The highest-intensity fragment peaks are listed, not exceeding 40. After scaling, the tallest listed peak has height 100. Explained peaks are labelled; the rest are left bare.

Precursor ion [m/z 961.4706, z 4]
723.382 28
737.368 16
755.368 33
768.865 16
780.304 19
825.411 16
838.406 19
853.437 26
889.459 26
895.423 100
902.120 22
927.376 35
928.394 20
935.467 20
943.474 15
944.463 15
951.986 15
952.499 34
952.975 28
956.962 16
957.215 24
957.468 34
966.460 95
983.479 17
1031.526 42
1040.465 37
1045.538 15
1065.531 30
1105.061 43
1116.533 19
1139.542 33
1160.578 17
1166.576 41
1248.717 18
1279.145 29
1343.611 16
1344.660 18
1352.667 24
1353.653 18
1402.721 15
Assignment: none found
Observed mass: 3841.853 Da

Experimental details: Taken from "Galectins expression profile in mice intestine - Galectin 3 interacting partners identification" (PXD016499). The sample was obtained from Mus musculus. Conditions of this sample: strain: C57BL/6; material: jejunum enterocytes. enzyme=trypsin. Frag. method: HCD.